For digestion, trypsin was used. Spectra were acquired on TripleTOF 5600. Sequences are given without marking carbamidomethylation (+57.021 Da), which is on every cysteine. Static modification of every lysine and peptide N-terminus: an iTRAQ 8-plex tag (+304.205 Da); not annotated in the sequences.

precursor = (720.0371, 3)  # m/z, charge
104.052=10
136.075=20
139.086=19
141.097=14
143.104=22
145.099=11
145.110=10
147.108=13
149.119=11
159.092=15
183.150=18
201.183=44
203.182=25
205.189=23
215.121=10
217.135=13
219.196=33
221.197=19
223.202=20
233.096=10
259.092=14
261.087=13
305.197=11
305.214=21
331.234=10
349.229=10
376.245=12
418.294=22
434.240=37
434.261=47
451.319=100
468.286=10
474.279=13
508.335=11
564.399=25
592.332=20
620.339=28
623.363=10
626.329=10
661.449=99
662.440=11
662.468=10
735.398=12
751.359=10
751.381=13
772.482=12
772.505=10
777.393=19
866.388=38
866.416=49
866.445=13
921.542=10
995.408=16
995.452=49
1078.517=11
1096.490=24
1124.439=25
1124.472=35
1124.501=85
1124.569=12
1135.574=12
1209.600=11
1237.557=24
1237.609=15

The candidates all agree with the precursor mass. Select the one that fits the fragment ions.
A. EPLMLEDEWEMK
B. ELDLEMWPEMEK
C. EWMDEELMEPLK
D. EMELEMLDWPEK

The answer is C, EWMDEELMEPLK.

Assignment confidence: 99%
Identified fragments: y_1 451.319; y_2 564.399; y_3 661.449; y_3++ 331.234; y_5 921.542; b_1 434.261; b_2 620.339; b_3 751.381; b_4 866.416; b_5 995.452; b_6 1124.501; b_7 1237.557; y_4-H2O 772.482; a_2 592.332; M immonium 104.052; W immonium 159.092; cleaved tag 305.214